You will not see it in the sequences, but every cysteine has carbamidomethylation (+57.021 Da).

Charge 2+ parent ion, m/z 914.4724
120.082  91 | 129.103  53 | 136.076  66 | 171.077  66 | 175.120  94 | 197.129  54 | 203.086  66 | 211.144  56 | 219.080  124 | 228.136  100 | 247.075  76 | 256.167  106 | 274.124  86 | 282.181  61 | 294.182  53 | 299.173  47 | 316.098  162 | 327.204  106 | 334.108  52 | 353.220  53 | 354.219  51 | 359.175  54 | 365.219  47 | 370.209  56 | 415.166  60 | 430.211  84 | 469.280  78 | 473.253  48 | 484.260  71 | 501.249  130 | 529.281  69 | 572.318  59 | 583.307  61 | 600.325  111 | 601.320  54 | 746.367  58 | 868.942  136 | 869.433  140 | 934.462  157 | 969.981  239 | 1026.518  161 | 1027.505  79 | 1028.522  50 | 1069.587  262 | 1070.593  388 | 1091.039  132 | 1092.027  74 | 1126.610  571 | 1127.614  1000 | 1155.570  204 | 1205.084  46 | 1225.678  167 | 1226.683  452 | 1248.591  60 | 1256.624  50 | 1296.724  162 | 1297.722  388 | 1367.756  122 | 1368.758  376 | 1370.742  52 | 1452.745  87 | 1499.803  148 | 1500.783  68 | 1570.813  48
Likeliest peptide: not identified

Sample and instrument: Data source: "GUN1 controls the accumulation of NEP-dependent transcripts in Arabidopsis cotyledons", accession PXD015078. The analysed material came from Arabidopsis thaliana. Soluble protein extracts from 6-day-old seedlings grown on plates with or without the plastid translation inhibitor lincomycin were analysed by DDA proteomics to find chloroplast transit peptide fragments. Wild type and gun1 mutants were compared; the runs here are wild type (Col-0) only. The sample: strain: Col-0; genotype: wild type; material: seedlings (cotyledons); treatment: lincomycin; time: 6 days after sowing; extract: soluble protein fraction. The digestion used trypsin. Instrument for these spectra: Q Exactive.